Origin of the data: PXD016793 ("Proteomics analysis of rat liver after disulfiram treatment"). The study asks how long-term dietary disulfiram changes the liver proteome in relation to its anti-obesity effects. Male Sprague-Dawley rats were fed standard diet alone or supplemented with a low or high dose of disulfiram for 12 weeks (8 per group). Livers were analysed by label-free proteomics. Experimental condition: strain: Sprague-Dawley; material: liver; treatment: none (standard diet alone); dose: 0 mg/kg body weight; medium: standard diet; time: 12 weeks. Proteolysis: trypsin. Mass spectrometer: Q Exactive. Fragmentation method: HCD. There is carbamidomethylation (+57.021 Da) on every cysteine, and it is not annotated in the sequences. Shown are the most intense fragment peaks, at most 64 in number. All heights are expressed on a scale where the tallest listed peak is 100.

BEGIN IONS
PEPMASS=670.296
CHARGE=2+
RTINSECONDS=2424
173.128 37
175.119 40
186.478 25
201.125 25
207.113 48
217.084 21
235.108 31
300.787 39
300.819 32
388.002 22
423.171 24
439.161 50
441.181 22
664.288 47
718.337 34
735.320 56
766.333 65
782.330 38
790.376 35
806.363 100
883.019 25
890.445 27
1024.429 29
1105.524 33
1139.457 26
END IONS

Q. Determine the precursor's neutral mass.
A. First m/z − 1.00728, then × 2: 1338.577 Da.

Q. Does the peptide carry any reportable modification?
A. No modification to report.

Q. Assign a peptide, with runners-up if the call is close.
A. LSDSMAASSEGER (firm, 99%)

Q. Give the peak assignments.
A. 175.119 is y1, 664.288 is y6, 735.320 is y7, 806.363 is y8, 1024.429 is y10, 1139.457 is y11, 201.125 is b2, 173.128 is a2